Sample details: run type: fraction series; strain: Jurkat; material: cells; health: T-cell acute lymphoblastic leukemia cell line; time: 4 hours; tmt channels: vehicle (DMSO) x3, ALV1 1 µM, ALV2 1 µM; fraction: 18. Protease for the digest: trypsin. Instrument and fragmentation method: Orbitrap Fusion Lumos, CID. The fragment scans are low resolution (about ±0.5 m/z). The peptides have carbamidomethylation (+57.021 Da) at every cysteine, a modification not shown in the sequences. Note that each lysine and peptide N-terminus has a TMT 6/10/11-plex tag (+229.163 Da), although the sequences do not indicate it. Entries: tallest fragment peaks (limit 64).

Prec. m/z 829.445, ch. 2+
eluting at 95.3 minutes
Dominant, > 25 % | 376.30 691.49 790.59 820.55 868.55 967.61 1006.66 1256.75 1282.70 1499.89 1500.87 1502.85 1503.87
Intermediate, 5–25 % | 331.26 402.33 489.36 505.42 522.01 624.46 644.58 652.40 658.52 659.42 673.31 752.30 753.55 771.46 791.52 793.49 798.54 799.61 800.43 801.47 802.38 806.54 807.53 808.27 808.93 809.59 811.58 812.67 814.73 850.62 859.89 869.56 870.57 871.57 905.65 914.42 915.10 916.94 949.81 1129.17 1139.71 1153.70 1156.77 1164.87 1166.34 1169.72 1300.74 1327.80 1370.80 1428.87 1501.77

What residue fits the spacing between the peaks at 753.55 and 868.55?
Subtraction gives 115.00, which matches the residue mass of aspartate (D) (115.03).

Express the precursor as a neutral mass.
Using (m/z − 1.00728) × 2, the mass is 1656.875 Da.

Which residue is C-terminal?
The residue is lysine (K).

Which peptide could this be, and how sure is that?
TASYTDVWEK
P(correct): 99%

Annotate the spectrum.
868.55 is b6 | 790.59 is y4 | 691.49 is y3 | 1282.70 is b9 | 967.61 is b7 | 1006.66 is y6 | 376.30 is y1 | 820.55 is p-H2O 2+ | 1256.75 is y8 | 1327.80 is y9 | 869.56 is b6 M+1 | 1169.72 is y7 | 505.42 is y2 | 905.65 is y5 | 1153.70 is b8 | 489.36 is b3 | 753.55 is b5 | 652.40 is b4 | 331.26 is b1 | 402.33 is b2 | 850.62 is b6-H2O | 624.46 is a4 | 791.52 is y4 M+1

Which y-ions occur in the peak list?
y1, y2, y3, y4, y5, y6, y7, y8 and y9.